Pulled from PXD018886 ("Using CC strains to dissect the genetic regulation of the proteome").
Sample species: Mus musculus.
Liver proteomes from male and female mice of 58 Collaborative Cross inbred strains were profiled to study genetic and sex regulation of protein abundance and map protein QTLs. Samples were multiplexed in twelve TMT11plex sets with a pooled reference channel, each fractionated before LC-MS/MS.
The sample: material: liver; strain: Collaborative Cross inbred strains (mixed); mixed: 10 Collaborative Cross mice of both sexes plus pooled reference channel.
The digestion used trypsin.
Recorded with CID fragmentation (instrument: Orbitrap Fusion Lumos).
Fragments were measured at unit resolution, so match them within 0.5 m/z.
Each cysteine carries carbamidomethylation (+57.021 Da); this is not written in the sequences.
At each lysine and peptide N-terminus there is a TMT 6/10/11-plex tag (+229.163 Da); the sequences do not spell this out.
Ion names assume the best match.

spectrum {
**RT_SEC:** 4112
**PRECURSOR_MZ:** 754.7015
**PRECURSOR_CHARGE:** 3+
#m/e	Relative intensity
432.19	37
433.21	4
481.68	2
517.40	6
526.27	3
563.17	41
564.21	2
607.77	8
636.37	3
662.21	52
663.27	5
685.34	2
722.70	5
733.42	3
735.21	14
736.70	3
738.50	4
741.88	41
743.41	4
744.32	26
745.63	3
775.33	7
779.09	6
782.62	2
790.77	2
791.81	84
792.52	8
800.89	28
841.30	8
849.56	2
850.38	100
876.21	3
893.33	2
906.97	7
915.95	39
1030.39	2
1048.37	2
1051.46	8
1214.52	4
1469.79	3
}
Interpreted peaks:
432.19,y3 +PCR
563.17,y4 +M
662.21,y5 +V
775.33,y6 +I
1048.37,y9 +GDT
791.81,y14++
893.33,b5
1051.46,b7 +SA
1214.52,b8 +Y
607.77,b8++
636.37,b9++ +G
744.32,b11++ +DT
800.89,b12++ +I
850.38,b13++ +V
915.95,b14++ +M
1030.39,y9-H2O
733.42,y13-H2O++
735.21,b11-H2O++
841.30,b13-H2O++
906.97,b14-H2O++
433.21,y3 isotope
564.21,y4 isotope
663.27,y5 isotope
Candidate sequences: {"WYTVNSAYGDTIVMPCR": "99%"}
PTMs: only the fixed ones | Calculated mass: 2261.0812 Da | Cleavages seen: 9 of 16 | Taxon: Mus musculus | Residues whose order the peaks leave open: W1-T3, V4-N5, S6-A7, D10-T11, P15-R17